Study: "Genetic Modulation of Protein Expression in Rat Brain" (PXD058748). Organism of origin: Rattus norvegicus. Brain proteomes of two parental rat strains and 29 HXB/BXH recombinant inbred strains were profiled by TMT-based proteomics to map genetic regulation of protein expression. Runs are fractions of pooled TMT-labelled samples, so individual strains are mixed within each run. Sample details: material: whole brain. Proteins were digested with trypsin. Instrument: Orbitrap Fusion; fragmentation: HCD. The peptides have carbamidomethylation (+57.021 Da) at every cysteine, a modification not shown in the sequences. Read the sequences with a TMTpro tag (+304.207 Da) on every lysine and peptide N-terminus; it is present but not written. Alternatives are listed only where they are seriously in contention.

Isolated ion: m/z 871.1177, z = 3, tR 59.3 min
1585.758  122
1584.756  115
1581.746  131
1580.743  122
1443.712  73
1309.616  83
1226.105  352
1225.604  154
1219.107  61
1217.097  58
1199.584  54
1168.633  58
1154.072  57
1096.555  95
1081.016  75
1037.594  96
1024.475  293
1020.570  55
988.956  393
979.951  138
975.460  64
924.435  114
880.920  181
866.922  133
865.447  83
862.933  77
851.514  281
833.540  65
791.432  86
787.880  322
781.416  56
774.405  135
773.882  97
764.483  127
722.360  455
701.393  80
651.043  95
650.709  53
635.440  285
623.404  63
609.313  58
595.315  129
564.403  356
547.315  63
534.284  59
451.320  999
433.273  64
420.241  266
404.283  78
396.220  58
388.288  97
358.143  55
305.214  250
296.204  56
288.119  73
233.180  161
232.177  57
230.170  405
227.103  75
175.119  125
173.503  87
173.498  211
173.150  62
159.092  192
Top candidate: DNTRPGANSPEMWSEAIK [0.99]
Mods: only the fixed ones
Error: -1.7 ppm
Explained intensity: 61%
Backbone bonds with an ion: 11 of 17
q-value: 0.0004
Species: Rattus norvegicus
Precursor neutral mass: 2610.331 Da
Order not shown by the fragments: T3-R4, P5-S9, P10-E11
Explained peaks: y1 at 451.32, b11++ at 722.36, b15++ at 988.96, y2 at 564.40, b12++ at 787.88, b16++ at 1024.48, y3 at 635.44, y5 at 851.51, b1 at 420.24, intact tag at 305.21, imm(W) at 159.09, b13++ at 880.92, b15-H2O++ at 979.95, b4-NH3 at 774.41, y4 at 764.48, b14++ at 924.44, y6 at 1037.59, y17++ at 1096.56, b4 at 791.43, precursor-NH3+++ at 865.45, b17++ at 1081.02, PE internal at 227.10, b11 at 1443.71, SEA internal at 288.12, b2 at 534.28, y7 at 1168.63, b9++ at 609.31, b4++ at 396.22, y6-NH3 at 1020.57, PEM internal at 358.14